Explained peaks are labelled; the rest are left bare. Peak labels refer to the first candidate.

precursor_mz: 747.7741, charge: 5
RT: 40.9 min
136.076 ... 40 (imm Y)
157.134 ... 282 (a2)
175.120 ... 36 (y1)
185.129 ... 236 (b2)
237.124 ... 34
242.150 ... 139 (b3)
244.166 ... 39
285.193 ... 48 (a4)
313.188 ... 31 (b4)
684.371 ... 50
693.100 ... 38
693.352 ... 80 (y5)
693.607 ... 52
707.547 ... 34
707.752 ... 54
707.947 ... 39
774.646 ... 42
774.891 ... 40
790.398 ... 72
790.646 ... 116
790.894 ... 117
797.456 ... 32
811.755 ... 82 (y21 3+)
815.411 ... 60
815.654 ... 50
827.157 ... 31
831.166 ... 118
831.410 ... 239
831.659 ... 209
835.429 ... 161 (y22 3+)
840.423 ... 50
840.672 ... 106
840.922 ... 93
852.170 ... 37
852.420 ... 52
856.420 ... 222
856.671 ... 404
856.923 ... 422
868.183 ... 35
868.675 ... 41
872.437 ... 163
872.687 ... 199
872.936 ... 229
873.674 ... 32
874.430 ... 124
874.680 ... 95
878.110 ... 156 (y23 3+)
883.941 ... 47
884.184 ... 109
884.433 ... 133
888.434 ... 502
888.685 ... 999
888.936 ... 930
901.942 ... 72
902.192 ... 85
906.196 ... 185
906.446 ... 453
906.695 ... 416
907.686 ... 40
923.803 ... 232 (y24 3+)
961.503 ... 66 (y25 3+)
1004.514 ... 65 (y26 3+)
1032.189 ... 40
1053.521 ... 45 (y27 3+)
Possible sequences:
- LAGATYM(ox)EIHQAGGGIHFTVERTRQATEEELFR, high
Mods: oxidation on M7
Precursor error: +1.9 ppm
Share of listed intensity explained: 18%
Protein match: Probable imidazolonepropionase (AMDHD1, Q96NU7)
Position in protein: 104-136
Taxon: Homo sapiens
Stretches of unproven order: L1-A2, T5-Y6, G13-E28, E29-F32

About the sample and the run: Sample origin: Homo sapiens. Protease: trypsin. Fragmentation was carried out by HCD.